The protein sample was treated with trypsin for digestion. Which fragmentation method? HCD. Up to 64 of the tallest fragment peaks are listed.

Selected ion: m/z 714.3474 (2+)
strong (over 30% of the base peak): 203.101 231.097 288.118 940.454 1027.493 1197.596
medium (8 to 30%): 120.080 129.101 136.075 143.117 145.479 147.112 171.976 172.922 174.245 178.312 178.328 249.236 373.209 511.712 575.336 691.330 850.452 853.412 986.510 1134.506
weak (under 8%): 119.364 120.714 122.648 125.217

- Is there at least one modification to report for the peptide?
  Nope.

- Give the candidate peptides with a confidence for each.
  TEGLSSYDVSLEK [very strong, 99%]

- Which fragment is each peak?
  y1-H2O 129.101, imm. Y 136.075, y1 147.112, a2 203.101, b2 231.097, b3 288.118, y5 575.336, y8 940.454, y9 1027.493, y11 1197.596

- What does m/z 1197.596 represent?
  What appears at m/z 1197.596 is y11, namely the last 11 residues (GLSSYDVSLEK), charge 1+.

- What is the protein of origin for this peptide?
  RHTO0S05e09494g1_1 (RHTO0S_05e09494g, A0A061AUU8, Rhodotorula toruloides), residues 28 to 40; number of other genes with the same peptide: 2.

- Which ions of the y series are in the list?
  y1, y5, y8, y9 and y11.